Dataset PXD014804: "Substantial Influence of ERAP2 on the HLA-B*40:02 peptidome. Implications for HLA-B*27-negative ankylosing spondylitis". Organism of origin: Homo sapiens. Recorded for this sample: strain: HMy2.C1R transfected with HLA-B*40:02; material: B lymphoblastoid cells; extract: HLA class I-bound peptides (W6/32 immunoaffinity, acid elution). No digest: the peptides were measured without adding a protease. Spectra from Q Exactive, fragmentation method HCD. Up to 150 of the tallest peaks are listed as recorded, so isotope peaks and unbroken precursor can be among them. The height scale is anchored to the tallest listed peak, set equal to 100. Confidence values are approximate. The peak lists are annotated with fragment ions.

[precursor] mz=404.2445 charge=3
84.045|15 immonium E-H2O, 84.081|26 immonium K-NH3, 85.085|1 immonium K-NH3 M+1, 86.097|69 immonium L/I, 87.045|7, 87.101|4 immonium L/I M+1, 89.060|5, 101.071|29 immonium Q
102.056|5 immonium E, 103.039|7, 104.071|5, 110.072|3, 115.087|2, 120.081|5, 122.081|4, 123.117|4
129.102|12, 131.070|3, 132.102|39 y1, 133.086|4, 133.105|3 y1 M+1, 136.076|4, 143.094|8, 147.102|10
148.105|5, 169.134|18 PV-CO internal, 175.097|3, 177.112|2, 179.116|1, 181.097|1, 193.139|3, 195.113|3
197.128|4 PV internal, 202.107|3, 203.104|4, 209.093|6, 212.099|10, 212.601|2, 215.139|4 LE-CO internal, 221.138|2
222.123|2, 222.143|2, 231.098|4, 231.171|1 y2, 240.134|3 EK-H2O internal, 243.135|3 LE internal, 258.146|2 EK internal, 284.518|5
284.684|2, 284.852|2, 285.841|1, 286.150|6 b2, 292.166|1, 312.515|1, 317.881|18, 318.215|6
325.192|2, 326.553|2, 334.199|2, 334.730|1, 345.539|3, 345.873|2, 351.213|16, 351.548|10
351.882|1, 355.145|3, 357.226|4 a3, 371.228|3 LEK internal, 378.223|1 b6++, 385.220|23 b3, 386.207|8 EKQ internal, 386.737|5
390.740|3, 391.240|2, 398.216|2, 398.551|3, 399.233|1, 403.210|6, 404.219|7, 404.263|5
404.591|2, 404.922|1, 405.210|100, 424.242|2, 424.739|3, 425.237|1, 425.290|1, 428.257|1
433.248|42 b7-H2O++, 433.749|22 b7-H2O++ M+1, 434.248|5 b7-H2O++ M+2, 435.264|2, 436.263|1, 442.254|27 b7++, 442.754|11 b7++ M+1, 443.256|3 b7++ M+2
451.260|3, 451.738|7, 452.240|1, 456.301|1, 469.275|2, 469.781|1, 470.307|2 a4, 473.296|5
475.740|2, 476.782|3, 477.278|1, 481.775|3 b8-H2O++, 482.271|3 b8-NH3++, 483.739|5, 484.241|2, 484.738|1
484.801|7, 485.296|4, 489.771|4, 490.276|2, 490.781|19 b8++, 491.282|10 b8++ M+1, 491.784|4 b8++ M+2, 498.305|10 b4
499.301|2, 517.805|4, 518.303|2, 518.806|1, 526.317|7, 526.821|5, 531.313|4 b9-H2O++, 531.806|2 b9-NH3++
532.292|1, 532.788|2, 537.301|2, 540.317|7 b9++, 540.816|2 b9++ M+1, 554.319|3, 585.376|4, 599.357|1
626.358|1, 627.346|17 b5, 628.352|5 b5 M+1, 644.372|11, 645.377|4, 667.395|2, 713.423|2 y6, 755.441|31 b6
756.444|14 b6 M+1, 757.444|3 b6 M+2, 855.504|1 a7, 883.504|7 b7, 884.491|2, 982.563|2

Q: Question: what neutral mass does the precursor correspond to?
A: 1209.712 Da, found by subtracting 1.00728 from the m/z and multiplying the difference by 3.

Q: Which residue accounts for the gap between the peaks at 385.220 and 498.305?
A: With a residue mass of 113.084, leucine or isoleucine (L/I) matches the gap of 113.085.

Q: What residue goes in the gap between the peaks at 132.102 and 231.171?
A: The residue matching the gap of 99.069 is valine (V), residue mass 99.068.

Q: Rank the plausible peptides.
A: {"REVLEKQPVL": "99%"}

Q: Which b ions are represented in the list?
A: b2, b3, b4, b5, b6, b7, b8 and b9.

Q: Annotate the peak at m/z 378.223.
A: At m/z 378.223 the ion is b6++, which denotes the first 6 residues (REVLEK), charge 2+.

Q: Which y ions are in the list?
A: y1, y2 and y6.